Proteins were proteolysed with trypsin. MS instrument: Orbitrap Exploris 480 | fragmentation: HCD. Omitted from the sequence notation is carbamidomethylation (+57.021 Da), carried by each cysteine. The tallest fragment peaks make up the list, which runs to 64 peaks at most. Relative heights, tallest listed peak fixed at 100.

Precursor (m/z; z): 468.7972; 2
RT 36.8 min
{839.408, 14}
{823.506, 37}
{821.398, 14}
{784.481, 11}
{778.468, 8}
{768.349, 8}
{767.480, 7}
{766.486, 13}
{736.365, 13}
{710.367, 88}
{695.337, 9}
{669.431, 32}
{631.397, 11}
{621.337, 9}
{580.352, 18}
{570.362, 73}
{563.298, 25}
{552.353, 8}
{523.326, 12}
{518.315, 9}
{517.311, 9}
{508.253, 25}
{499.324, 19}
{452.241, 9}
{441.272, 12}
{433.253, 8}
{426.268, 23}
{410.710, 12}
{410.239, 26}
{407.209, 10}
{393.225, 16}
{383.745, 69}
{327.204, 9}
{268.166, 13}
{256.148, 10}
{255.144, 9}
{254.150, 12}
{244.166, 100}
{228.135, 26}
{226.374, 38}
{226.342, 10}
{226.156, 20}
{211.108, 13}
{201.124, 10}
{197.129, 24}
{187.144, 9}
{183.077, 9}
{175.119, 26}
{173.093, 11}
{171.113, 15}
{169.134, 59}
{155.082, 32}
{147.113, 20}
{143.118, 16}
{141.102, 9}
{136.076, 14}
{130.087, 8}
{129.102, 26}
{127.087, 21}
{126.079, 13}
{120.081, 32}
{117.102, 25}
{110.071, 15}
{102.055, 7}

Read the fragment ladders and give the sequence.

With m/z 468.7972 and charge 2+, the precursor has a neutral mass of 935.580 Da.

y fragments, read from the C-terminus, starting with one water and one proton (19.018):
y1 147.113: +128.095 = K
y2 244.166: +97.053 = P
y(n) 499.324: +255.158 = possibly R + V
y(n) 570.362: +71.038 = A
y(n) 669.431: +99.069 = V
y(n) 766.486: +97.055 = P
y(n) 823.506: +57.020 = G
Gap from the last y ion to MH+: 113.08 = L/I

Series: b; read from: N-terminus; start: a proton (1.007):
b2 171.113: +170.106 = possibly A + V, or G + L/I
b3 268.166: +97.053 = P
b(n) 580.352: +312.186 = a mass that would fit R + R
Step from the last b ion to MH+ less water: 338.22 = unidentified residues

From b 580.352, y 499.324 and the neutral mass: 142.08 = a mass that would fit A + A
From b 580.352, y 244.166 and the neutral mass: 113.08 = L/I

Sequence with mass gaps: LGPVA[142.08]LPK. I and L are not distinguished.

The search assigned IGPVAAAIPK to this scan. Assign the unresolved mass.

- AA: calculated 142.074, observed 142.08
Its calculated mass is 935.580 Da, and the precursor gives 935.580.

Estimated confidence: 99%
Matched peaks: 129.102 y(1)-H2O+, 130.087 y(1)-NH3+, 143.118 a(2)+, 147.113 y(1)+, 171.113 b(2)+, 226.156 y(2)-H2O+, 244.166 y(2)+, 254.150 int(GPV), 268.166 b(3)+, 327.204 int(AAAI), 383.745 y(8)++, 410.239 int(PVAAA), 499.324 y(5)+, 523.326 int(PVAAAI), 552.353 a(7)+, 570.362 y(6)+, 580.352 b(7)+, 669.431 y(7)+, 766.486 y(8)+, 823.506 y(9)+